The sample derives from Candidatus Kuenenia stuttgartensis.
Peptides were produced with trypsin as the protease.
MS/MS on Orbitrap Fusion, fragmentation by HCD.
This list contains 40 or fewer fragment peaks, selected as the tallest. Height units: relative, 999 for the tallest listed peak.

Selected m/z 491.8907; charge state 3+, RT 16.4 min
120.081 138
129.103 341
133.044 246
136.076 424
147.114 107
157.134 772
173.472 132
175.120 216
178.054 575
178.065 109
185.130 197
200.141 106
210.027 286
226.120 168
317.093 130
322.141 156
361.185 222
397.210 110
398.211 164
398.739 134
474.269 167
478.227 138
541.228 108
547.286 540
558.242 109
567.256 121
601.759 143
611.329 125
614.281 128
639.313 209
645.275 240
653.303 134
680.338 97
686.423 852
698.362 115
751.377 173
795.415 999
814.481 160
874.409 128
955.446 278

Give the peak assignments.
175.12: y1, 361.19: y3, 474.27: y4, 611.33: y5, 698.36: y6, 795.42: y7, 398.21: y7^2+, 955.45: y8, 478.23: y8^2+, 558.24: y9^2+, 601.76: y10^2+, 645.28: y11^2+, 185.13: b2, 157.13: a2, 133.04: imm(C(cam))

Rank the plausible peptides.
ALSSC(cam)C(cam)PSHLGER, probability 99%